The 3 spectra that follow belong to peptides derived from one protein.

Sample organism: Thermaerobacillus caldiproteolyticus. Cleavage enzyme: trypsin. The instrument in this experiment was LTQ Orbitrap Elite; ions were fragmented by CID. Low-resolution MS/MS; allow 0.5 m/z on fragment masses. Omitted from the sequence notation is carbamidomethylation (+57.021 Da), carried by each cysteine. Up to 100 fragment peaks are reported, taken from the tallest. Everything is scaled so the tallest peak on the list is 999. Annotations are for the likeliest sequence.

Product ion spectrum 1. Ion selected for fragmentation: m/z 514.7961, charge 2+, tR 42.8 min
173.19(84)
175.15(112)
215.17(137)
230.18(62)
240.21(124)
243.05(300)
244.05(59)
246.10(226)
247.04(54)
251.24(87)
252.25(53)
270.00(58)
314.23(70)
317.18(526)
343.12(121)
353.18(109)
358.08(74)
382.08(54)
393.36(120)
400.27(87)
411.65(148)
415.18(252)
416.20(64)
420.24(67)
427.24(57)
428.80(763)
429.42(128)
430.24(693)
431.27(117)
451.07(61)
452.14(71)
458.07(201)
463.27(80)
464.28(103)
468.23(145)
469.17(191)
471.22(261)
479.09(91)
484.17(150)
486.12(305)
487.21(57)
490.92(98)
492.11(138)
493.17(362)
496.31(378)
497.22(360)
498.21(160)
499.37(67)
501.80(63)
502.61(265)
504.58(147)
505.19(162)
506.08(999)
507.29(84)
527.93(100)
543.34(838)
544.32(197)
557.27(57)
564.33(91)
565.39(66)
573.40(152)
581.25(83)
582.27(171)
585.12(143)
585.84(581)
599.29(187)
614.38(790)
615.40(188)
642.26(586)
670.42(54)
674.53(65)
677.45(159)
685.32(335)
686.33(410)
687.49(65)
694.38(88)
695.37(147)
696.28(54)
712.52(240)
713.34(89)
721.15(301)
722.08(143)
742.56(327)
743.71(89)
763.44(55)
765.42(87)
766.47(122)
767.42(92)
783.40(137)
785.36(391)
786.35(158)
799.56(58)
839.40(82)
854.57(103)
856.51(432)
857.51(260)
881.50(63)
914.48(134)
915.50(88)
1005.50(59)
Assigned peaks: b2 = 173.19; y1 = 175.15; y2 = 246.10; b3-NH3 = 270.00; y3 = 317.18; b4 = 415.18; b4 isotope = 416.20; y8(2+) = 428.80; y4 = 430.24; y4 isotope = 431.27; y9(2+) = 464.28; b5-H2O = 468.23; b5-NH3 = 469.17; b5 = 486.12; b5 isotope = 487.21; parent-H2O(2+) = 506.08; y5 = 543.34; y5 isotope = 544.32; b6-H2O = 581.25; b6-NH3 = 582.27; b6 = 599.29; y6 = 614.38; y6 isotope = 615.40; b7-H2O = 694.38; b7-NH3 = 695.37; b7-NH3 isotope = 696.28; b7 = 712.52; b7 isotope = 713.34; y7 = 742.56; y7 isotope = 743.71; b8-H2O = 765.42; b8 = 783.40; b9 = 854.57; y8 = 856.51; y8 isotope = 857.51
First choice: TANQALLAAR [99%]

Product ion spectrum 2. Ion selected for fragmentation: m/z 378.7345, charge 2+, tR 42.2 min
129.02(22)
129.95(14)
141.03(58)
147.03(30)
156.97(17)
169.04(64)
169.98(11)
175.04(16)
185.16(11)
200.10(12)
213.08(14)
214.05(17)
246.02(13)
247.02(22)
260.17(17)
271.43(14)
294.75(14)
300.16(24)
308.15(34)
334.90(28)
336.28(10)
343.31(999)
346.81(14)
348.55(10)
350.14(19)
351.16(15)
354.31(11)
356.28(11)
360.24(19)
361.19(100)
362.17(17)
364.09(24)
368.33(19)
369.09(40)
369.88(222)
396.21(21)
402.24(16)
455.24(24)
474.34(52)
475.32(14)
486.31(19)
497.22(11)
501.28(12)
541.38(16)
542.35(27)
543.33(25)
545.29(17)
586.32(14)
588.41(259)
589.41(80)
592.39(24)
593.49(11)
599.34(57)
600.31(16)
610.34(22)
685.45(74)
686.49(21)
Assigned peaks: y1-H2O = 129.02; a2 = 141.03; y1 = 147.03; b2 = 169.04; y6(2+) = 343.31; y3 = 361.19; y3 isotope = 362.17; parent-H2O(2+) = 369.88; b4 = 396.21; y4 = 474.34; y4 isotope = 475.32; y5 = 588.41; y5 isotope = 589.41; b6-H2O = 592.39; b6-H2O isotope = 593.49; b6 = 610.34; y6 = 685.45; y6 isotope = 686.49
First choice: APNITIK [99%]

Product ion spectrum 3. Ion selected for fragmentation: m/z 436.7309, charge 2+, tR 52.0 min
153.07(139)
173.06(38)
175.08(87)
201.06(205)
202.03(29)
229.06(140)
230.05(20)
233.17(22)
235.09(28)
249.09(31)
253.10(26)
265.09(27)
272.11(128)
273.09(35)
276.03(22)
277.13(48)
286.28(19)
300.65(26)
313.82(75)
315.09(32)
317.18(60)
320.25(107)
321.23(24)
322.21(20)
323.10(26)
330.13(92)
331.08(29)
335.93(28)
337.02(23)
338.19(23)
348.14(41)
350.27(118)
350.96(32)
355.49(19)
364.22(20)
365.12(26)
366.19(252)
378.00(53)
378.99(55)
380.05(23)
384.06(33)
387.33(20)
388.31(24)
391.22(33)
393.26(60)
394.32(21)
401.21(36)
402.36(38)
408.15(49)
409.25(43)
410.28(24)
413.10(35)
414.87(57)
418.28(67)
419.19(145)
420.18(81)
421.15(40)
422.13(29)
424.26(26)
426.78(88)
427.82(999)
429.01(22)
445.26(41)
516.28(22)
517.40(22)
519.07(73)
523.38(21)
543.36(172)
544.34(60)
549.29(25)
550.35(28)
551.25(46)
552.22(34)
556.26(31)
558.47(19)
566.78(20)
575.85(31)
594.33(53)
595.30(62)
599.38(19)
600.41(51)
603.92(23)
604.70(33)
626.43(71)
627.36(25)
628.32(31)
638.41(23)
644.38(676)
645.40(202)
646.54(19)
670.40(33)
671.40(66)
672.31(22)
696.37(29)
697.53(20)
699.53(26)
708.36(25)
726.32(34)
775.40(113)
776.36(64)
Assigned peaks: a2 = 201.06; b2 = 229.06; y5(2+) = 272.11; y3 = 317.18; b3 = 330.13; parent-H2O(2+) = 427.82; y5 = 543.36; y5 isotope = 544.34; b5 = 556.26; b6-H2O = 595.30; y6 = 644.38; y6 isotope = 645.40; b7-H2O = 708.36; b7 = 726.32; y7 = 775.40; y7 isotope = 776.36
First choice: PMTPEGLK [98%]

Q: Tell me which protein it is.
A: Probable transaldolase (tal, A0A7V9Z5J5).

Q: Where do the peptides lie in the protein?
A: APNITIK (77-83), PMTPEGLK (85-92), TANQALLAAR (111-120).

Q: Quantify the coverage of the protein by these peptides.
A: 25 of 212 residues covered (12%).